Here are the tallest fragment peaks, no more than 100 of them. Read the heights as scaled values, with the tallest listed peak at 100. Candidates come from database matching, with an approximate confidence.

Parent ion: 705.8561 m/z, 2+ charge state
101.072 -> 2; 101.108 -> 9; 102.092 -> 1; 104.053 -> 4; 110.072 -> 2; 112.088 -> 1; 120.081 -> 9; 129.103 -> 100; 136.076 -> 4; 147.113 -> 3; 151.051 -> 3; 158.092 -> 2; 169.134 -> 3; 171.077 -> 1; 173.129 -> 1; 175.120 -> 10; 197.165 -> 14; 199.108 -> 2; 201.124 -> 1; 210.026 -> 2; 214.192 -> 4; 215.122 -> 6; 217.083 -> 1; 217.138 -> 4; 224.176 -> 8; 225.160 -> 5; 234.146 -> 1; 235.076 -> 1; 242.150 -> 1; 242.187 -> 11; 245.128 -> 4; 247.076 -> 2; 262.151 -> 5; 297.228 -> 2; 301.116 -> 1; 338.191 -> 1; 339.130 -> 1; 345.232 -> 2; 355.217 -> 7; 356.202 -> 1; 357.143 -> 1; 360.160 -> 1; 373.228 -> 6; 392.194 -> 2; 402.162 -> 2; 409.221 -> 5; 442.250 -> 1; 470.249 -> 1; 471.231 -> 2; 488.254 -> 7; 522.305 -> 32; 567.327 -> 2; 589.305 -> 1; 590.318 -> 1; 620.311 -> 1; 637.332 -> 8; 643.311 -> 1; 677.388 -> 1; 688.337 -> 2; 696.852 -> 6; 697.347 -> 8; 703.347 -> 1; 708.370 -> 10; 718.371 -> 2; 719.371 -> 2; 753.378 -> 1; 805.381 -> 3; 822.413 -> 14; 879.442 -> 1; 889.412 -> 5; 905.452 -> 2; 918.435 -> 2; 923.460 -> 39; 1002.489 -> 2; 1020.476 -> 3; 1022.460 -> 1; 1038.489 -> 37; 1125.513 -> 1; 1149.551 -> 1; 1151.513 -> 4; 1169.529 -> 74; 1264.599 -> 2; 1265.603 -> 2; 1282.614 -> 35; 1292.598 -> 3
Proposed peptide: KLMDTNADLFSR - 99%
Mods: none; Chemical formula: C60H99N17O20S; Monoisotopic mass: 1409.6973 Da; Error: +0.2 ppm; Cleavages seen: 11 of 11; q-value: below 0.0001; Protein: Deoxyhypusine hydroxylase (LIA1, Q4HZ35); Protein's organism: Gibberella zeae; Measured neutral mass: 1409.698 Da; Stretches of unproven order: none
What each peak is: 1169.529 y10 | 923.460 y8 | 1038.489 y9 | 1282.614 y11 | 522.305 y4 | 822.413 y7 | 242.187 b2 | 708.370 y6 | 175.120 y1 | 101.108 a1 | 120.081 imm. F | 637.332 y5 | 224.176 b2-H2O | 697.347 parent-NH3 2+ | 488.254 b4 | 355.217 b3-H2O | 373.228 b3 | 696.852 parent-H2O 2+ | 225.160 b2-NH3 | 409.221 y3 | 262.151 y2 | 889.412 b8 | 1151.513 y10-H2O | 214.192 a2 | 245.128 y2-NH3 | 104.053 imm. M | 1020.476 y9-H2O | 805.381 y7-NH3 | 392.194 y3-NH3 | 158.092 y1-NH3 | 345.232 a3 | 905.452 y8-H2O | 402.162 DTNA internal | 247.076 MD internal | 1265.603 y11-H2O M+1 | 1002.489 b9 | 471.231 b4-NH3 | 1264.599 y11-H2O | 112.088 imm. R-NH3 | 589.305 b5 | 360.160 LMD internal | 470.249 b4-H2O | 620.311 y5-NH3 | 356.202 b3-NH3 | 217.083 DT internal | 301.116 NAD internal | 703.347 b6

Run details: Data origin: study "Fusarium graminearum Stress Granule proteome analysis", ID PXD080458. The material is from Fusarium graminearum. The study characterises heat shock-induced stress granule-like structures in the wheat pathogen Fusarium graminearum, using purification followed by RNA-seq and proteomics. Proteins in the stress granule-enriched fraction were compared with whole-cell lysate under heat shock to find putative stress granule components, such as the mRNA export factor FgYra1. Sample details: extract: stress granule-enriched fraction. Cleaved with trypsin. Mass spectrometer: Q Exactive.